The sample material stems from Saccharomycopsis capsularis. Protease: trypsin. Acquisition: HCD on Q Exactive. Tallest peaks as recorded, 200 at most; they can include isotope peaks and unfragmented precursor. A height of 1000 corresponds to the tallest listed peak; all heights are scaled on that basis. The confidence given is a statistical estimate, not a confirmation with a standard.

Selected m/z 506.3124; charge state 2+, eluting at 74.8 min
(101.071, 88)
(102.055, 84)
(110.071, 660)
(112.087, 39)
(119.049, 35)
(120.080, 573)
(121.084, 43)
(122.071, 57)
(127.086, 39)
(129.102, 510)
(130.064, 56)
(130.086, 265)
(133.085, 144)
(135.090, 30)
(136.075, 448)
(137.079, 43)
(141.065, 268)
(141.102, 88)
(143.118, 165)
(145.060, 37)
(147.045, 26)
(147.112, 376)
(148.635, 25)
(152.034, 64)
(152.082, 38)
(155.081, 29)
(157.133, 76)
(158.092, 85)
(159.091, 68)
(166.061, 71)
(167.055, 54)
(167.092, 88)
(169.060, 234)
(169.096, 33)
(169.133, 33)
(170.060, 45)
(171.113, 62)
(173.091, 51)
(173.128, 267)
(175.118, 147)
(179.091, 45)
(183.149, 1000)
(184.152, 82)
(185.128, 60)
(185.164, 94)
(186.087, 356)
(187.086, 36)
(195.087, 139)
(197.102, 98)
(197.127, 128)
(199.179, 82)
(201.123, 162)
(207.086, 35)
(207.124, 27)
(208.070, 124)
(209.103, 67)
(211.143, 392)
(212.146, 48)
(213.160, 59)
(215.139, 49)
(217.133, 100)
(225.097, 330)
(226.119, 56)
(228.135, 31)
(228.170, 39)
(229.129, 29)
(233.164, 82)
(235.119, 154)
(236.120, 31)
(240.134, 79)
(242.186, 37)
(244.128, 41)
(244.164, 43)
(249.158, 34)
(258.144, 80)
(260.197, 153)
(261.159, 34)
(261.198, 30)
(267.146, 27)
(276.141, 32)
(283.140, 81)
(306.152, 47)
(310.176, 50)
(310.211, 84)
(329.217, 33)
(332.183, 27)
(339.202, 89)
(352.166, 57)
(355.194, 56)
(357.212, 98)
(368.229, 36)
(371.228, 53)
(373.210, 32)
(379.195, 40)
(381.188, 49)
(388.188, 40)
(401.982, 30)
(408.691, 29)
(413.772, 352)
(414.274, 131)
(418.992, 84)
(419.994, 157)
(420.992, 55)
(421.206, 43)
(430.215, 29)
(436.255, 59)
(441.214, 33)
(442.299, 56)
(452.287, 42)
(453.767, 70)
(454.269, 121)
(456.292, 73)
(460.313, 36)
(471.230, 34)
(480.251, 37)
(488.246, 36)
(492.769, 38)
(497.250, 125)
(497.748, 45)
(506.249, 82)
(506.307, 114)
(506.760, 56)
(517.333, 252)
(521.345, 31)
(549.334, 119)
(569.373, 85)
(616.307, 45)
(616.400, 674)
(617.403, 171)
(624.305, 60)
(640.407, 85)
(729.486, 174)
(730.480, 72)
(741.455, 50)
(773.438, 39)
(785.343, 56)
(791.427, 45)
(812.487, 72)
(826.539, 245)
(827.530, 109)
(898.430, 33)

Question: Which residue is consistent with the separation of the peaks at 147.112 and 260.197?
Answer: The match is leucine or isoleucine (L/I): gap 113.085, residue mass 113.084.

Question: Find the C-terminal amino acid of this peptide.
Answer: K, lysine.

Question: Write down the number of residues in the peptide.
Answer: It has 10 residues.

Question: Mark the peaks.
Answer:
  147.112 y(1)
  260.197 y(2)
  460.313 y(4)
  517.333 y(5)
  616.400 y(6)
  729.486 y(7)
  826.539 y(8)
  413.772 y(8)++
  186.087 b(2)
  283.140 b(3)
  129.102 y(1)-H2O
  130.086 y(1)-NH3
  242.186 y(2)-H2O
  442.299 y(4)-H2O
  169.060 b(2)-NH3
  379.195 b(4)-NH3
  158.092 a(2)
  226.119 int. VGS-H2O
  240.134 int. GSI-H2O
  244.128 int. VGS
  258.144 int. GSI
  310.211 int. PIV
  357.212 int. IVGS
  371.228 int. GSII
  261.198 y(2) isotope
  414.274 y(8)++ isotope
  617.403 y(6) isotope

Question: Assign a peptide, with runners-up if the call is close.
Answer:
1) ANPIVGSIIK (0.99)